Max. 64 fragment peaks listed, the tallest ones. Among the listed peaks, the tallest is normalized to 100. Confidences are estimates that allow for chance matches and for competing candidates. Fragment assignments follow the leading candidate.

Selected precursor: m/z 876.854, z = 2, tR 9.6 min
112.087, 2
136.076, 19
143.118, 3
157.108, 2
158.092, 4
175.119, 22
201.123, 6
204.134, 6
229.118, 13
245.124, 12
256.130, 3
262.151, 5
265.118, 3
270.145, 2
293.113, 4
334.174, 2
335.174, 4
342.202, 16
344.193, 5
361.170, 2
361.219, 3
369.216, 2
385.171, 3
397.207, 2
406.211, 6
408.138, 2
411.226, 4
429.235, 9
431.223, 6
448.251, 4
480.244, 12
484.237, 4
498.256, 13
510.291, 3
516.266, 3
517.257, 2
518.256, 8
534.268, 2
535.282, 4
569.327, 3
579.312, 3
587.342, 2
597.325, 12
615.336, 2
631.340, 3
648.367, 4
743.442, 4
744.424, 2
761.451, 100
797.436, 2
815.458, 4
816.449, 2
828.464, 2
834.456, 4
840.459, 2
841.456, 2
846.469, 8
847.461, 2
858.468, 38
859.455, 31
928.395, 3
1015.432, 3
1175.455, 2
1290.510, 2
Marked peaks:
y2: 204.13
y3: 335.17
y4: 406.21
y5: 534.27
y8: 928.40
y9: 1015.43
y10: 1175.46
b3: 334.17
a2: 143.12
imm. Y: 136.08
Match: GLYEDC[+57.0215]SSC[+57.0215]FQAMGK, 90%
Chemical formula: C72H109N19O26S3; Theoretical neutral mass: 1751.6953 Da; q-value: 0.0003; Precursor neutral mass: 1751.693 Da

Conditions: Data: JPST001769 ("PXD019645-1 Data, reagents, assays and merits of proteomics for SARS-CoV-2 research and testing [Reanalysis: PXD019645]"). Enzyme used for proteolysis: trypsin. The data come from Orbitrap Fusion Lumos.